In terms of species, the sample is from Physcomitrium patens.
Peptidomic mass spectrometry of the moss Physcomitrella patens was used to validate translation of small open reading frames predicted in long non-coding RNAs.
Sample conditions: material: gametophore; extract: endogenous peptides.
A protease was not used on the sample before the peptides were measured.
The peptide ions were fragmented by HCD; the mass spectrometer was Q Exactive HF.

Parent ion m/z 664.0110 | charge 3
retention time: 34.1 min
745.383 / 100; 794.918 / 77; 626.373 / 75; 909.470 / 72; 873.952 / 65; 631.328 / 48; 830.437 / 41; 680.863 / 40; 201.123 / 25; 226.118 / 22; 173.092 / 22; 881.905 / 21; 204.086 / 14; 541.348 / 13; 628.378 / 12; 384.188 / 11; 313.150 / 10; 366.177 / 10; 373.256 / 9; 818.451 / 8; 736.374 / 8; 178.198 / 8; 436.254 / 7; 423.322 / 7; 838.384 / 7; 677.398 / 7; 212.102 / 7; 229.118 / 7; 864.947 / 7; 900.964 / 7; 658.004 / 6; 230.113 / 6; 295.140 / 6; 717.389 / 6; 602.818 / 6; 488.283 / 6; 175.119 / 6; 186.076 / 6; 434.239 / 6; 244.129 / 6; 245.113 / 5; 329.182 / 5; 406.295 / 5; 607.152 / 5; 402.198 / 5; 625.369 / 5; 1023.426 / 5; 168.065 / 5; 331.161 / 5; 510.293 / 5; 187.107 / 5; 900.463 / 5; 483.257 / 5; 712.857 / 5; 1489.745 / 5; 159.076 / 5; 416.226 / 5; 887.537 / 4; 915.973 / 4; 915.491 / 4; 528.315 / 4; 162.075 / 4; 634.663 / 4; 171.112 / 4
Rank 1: ATASAVEVGGSTISRDDVVR
Conf.: 99%
Modifications: none; Monoisotopic mass: 1989.0127 Da; Precursor mass error: -0.8 ppm; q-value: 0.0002; Protein: phenylalanine--tRNA ligase (LOC112282148, A0A2K1KJW6); Protein positions: 100-119; Species: Physcomitrium patens; Neutral mass: 1989.011 Da; Stretches of unproven order: A1-T2, G10-D16
Peaks accounted for: 159.076 [internal AS], 171.112 [internal AV], 173.092 [b2], 175.119 [y1], 201.123 [internal IS], 212.102 [internal ASA-H2O], 226.118 [b3-H2O], 229.118 [internal VE], 230.113 [internal ASA], 244.129 [b3], 313.150 [b4-H2O], 329.182 [internal ASAV], 331.161 [b4], 373.256 [y3], 384.188 [b5-H2O], 402.198 [b5], 483.257 [b6-H2O], 488.283 [y4], 602.818 [y11++], 631.328 [y12++], 658.004 [precursor-H2O+++], 680.863 [y13++], 736.374 [y14-H2O++], 745.383 [y14++], 794.918 [y15++], 830.437 [y16++], 864.947 [y17-H2O++], 873.952 [y17++], 900.463 [y18-H2O++], 900.964 [y18-NH3++], 909.470 [y18++]